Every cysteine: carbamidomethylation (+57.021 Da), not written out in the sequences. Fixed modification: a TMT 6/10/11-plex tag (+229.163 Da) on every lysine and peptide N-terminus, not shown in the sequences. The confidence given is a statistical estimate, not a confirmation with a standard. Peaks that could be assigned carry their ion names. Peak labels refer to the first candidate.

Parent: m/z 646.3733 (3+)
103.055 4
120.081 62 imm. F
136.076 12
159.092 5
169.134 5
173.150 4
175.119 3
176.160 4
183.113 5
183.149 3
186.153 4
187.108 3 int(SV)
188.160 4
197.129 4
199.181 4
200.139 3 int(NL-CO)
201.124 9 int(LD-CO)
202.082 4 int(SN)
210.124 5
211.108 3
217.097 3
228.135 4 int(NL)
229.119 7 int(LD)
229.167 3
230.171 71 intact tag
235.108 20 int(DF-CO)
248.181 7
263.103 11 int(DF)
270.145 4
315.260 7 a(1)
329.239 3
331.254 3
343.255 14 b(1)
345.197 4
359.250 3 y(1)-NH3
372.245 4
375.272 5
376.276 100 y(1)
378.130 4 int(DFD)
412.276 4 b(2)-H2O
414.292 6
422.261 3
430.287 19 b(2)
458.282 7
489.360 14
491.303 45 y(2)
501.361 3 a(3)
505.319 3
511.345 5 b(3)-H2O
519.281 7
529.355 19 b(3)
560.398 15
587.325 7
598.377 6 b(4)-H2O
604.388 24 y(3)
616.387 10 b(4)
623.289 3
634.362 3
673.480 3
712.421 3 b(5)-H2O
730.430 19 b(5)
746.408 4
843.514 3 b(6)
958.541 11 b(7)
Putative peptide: ISVSNLDFDLLDK (prob. 99%)
Theoretical neutral mass: 1936.0923 Da
Error: +3.0 ppm
Cleavages seen: 10 of 12
Order not shown by the fragments: F8-L10

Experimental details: The origin of the sample is Emiliania huxleyi. The peptides result from digestion with trypsin. Tandem mass spectra were obtained on Q Exactive HF by means of HCD fragmentation.